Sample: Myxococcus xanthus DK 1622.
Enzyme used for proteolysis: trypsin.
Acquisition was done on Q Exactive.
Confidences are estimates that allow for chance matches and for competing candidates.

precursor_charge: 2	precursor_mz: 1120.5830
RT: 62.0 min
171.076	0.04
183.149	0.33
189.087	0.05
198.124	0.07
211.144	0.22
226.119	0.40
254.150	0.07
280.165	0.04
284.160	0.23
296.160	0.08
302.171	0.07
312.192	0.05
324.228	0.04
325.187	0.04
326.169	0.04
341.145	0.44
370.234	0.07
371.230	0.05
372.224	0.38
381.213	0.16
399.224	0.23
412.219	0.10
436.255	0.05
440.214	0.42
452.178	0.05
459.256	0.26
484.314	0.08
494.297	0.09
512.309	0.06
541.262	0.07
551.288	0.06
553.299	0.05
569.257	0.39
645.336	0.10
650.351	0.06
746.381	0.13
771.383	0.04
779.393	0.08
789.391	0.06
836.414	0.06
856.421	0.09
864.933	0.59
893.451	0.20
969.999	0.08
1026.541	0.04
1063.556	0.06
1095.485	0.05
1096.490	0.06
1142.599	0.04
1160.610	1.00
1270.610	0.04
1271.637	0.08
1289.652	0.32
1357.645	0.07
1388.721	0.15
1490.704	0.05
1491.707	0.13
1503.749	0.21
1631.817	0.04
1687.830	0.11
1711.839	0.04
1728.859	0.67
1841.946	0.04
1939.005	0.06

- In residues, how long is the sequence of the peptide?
  Residues: 20.

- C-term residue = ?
  Lysine, symbol K.

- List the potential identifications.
  1. TSLPLPQDVEPGIFTWSPQK [0.99]

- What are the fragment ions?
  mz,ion
171.076,b2-H2O
183.149,internal-LP-CO
189.087,b2
198.124,internal-PQ-CO
211.144,internal-LP
226.119,internal-PQ
284.160,b3-H2O
302.171,b3
324.228,internal-LPL
326.169,internal-VEP
341.145,internal-PQD
371.230,a4
372.224,y3
381.213,b4-H2O
399.224,b4
436.255,internal-PLPQ
440.214,internal-PQDV
459.256,y4
484.314,a5
494.297,b5-H2O
512.309,b5
569.257,internal-PQDVE
645.336,y5
650.351,internal-PLPQDV
746.381,y6
856.421,y15-NH3++
864.933,y15++
893.451,y7
969.999,y17++
1026.541,y18++
1063.556,y9
1142.599,y10-H2O
1160.610,y10
1271.637,y11-H2O
1289.652,y11
1388.721,y12
1503.749,y13
1631.817,y14
1711.839,y15-NH3
1728.859,y15
1841.946,y16
1939.005,y17

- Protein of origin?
  Lipoprotein (MXAN_2710, Q1D8U6), residues 235 to 254.

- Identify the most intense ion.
  The annotation at m/z 1160.610 is y10, which stands for the last 10 residues (PGIFTWSPQK), charge 1+.

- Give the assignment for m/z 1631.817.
  m/z 1631.817 is identified as y14, representing the last 14 residues (QDVEPGIFTWSPQK), charge 1+.

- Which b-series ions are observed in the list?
  b2, b3, b4 and b5.